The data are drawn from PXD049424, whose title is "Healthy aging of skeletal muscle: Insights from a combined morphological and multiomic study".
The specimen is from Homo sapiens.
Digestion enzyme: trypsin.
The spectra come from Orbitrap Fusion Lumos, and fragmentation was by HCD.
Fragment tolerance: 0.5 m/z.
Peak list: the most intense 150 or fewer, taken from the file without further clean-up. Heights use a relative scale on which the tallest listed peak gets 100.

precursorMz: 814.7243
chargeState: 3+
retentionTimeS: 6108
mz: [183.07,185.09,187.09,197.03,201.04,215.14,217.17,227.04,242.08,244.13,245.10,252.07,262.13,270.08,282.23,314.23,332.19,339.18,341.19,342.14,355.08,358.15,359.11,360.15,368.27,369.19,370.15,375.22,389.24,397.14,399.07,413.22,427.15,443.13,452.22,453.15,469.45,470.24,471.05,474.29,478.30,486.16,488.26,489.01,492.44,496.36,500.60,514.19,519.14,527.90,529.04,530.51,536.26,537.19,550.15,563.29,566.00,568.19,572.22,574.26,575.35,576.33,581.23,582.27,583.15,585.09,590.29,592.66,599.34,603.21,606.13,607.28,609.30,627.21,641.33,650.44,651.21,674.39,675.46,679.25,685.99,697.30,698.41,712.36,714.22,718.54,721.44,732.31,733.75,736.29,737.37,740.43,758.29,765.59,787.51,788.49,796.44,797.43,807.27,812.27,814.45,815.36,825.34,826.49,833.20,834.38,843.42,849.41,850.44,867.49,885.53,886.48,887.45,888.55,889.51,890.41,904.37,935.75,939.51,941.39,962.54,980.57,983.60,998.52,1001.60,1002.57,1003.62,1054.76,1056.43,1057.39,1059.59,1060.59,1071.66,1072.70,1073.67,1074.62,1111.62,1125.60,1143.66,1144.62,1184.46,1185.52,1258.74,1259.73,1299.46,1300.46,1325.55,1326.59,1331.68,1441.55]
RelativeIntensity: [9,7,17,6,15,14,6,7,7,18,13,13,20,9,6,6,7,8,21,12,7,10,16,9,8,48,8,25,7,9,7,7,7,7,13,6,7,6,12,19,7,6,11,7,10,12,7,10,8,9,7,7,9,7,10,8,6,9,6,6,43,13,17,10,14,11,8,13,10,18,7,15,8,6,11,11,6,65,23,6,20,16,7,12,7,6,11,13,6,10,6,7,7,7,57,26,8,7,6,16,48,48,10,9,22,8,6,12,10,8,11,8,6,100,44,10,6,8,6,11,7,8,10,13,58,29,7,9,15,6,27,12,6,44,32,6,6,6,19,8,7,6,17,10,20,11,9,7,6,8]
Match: LSS(ph)VTEDEDQDAALTIVTVLDK
Conf.: likely
Alternative assignments: LSSVT(ph)EDEDQDAALTIVTVLDK, unlikely; LS(ph)SVTEDEDQDAALTIVTVLDK, unlikely
Matched peaks (first sequence):
- 183.07: b2-H2O
- 201.04: b2
- 244.13: y2-H2O
- 262.13: y2
- 270.08: b3-H3PO4
- 358.15: y3-NH3
- 369.19: b4-H3PO4
- 370.15: b4-H3PO4 iso1
- 375.22: y3
- 474.29: y4
- 568.19: b5
- 575.35: y5
- 576.33: y5 iso1
- 599.34: b6-H3PO4
- 641.33: b11-H2O 2+
- 650.44: b11 2+
- 674.39: y6
- 675.46: y6 iso1
- 679.25: b6-H2O
- 685.99: b12 2+
- 697.30: b6
- 698.41: b6 iso1
- 712.36: b13-H2O 2+
- 721.44: b13 2+
- 787.51: y7
- 788.49: y7 iso1
- 812.27: b7
- 843.42: b8-H3PO4
- 888.55: y8
- 889.51: y8 iso1
- 941.39: b8
- 983.60: y9-H2O
- 1001.60: y9
- 1002.57: y9 iso1
- 1056.43: b9
- 1057.39: b9 iso1
- 1072.70: y10
- 1073.67: y10 iso1
- 1143.66: y11
- 1144.62: y11 iso1
- 1184.46: b10
- 1185.52: b10 iso1
- 1258.74: y12
- 1259.73: y12 iso1
- 1299.46: b11
- 1300.46: b11 iso1
- 1441.55: b13